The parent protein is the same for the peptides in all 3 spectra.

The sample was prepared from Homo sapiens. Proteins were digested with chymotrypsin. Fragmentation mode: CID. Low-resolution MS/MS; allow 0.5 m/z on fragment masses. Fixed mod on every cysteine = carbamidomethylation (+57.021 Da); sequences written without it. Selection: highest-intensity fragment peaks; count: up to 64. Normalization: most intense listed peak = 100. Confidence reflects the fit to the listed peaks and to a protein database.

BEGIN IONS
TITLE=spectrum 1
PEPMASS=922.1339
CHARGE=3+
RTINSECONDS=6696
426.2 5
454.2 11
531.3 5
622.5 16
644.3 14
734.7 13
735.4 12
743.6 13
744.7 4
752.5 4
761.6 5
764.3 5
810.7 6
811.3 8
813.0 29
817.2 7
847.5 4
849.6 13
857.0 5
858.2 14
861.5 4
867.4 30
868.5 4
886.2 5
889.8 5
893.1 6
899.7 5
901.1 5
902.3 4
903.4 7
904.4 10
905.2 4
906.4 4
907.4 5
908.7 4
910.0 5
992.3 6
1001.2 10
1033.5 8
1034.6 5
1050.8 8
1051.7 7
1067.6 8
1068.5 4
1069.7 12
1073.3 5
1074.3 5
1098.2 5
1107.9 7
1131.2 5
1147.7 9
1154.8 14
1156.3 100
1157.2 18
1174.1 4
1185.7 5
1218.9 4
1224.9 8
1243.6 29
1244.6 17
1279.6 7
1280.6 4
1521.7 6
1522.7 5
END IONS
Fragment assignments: y6 764.3, y8 +LR 1033.5, y10 +PI 1243.6, y10++ 622.5, y12++ +LE 743.6, y14++ +PD 849.6, y15++ +S 893.1, y20++ 1156.3, y21++ +H 1224.9, b4 454.2, b10 1067.6, b12 +PD 1279.6, b14 +LE 1521.7, b14++ 761.6, b18++ 1001.2, b19++ +H 1069.7, b20++ +G 1098.2, b21++ +I 1154.8, b22+++ +Q 813.0, b23+++ +Y 867.4, y12-H2O++ or y12-NH3++ 734.7, y8 13C 1034.6, b10 13C 1068.5, y10 13C 1244.6, b12 13C 1280.6, b14 13C 1522.7
Candidate sequences:
#1 GCVHPISTQSPDLEPILRHGIQYF [high]

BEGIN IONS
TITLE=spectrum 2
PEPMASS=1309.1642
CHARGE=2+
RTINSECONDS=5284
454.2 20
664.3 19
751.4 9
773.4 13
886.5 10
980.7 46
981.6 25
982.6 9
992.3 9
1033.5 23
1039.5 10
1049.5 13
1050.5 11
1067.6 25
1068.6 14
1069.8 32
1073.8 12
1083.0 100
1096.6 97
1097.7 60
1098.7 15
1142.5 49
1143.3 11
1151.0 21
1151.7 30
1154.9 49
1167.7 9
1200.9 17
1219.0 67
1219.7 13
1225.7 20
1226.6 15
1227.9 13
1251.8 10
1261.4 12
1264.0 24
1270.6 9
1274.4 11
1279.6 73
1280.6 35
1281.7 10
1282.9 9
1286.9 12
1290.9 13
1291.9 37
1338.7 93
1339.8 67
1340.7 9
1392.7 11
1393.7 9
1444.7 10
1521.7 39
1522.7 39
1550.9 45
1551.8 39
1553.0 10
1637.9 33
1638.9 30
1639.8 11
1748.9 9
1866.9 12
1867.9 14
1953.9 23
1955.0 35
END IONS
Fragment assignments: y6 773.4, y7 +L 886.5, y9 +PI 1096.6, y10 +E 1225.7, y11 +L 1338.7, y13 +PD 1550.9, y14 +S 1637.9, y16 +TQ 1866.9, y17 +S 1953.9, y19++ +PI 1083.0, y20++ +H 1151.0, y21++ +V 1200.9, b4 454.2, b6 +PI 664.3, b7 +S 751.4, b10 +TQS 1067.6, b12 +PD 1279.6, b13 +L 1392.7, b14 +E 1521.7, b19++ 1069.8, y15-NH3 1748.9, b10-H2O 1049.5, a10 1039.5, b10 13C 1068.6, y9 13C 1097.7, y10 13C 1226.6, b12 13C 1280.6, y11 13C 1339.8, b13 13C 1393.7, b14 13C 1522.7, y13 13C 1551.8, y14 13C 1638.9, y16 13C 1867.9
Candidate sequences:
#1 GCVHPISTQSPDLEPILRHGIQY [high]

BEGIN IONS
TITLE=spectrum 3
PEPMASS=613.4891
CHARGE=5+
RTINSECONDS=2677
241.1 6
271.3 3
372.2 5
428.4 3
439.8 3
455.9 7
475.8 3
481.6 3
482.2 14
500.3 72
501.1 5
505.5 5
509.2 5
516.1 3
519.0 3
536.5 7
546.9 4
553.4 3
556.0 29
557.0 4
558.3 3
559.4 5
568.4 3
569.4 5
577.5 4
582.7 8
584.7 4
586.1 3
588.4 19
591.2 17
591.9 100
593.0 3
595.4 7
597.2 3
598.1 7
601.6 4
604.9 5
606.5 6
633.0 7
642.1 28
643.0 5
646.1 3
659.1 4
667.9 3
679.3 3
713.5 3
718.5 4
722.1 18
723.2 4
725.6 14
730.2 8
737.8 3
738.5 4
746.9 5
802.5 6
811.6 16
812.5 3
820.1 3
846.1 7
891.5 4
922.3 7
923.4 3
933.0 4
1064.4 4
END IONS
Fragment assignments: y4 482.2, y5 +S 569.4, y6 +R 725.6, y10++ 556.0, y11++ +A 591.2, y12++ +T 642.1, y13++ +C 722.1, b4 516.1, b5 +Y 679.3, b7 +KD 922.3, b9 +AA 1064.4, b15++ 811.6, b7 13C 923.4
Candidate sequences:
#1 (pyro)-QDCEYKDAAKAATGECTATVGKRSSTKF [high]

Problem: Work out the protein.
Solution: Kininogen-1 (KNG1, P01042).

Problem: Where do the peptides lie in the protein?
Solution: QDCEYKDAAKAATGECTATVGKRSSTKF (92-119), GCVHPISTQSPDLEPILRHGIQY (144-166), GCVHPISTQSPDLEPILRHGIQYF (144-167).

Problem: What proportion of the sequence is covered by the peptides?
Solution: 52/644 residues (8%).